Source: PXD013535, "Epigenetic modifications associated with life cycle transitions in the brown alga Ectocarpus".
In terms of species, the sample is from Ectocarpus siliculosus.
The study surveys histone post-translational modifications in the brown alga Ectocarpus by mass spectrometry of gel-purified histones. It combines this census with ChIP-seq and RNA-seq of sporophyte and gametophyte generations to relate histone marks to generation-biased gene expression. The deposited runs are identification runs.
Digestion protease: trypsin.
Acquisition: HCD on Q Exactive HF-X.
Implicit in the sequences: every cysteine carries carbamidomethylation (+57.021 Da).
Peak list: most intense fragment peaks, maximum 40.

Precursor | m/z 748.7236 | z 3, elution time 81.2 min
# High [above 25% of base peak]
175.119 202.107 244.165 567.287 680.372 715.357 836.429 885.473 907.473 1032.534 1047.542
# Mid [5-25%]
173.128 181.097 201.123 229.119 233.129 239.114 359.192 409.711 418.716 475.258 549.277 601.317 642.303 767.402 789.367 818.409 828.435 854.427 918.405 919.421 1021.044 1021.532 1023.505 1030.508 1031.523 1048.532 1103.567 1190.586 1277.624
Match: THVASAISSLSSAFGLNLEDPK, 99%
Modified residues: none; Chemical formula: C98H158N26O34; Calculated mass: 2243.1434 Da; Mass error: +2.5 ppm; Share of listed intensity explained: 62%; Bonds covered: 15 of 21; Source protein: Uncharacterized protein (Esi_0177_0024, D7FN86); Observed mass: 2243.149 Da
Fragment ions:
* 244.165 = y(2)
* 885.473 = y(8)
* 1032.534 = y(9)
* 680.372 = b(7)
* 836.429 = b(9)-H2O
* 567.287 = b(6)
* 715.357 = y(6)
* 828.435 = y(7)
* 767.402 = b(8)
* 854.427 = b(9)
* 1190.586 = y(11)
* 475.258 = b(10)-H2O^2
* 359.192 = y(3)
* 418.716 = b(9)-H2O^2
* 1277.624 = y(12)
* 239.114 = b(2)
* 201.123 = int IS
* 549.277 = b(6)-H2O
* 173.128 = int IS-CO
* 1103.567 = y(10)
* 601.317 = y(5)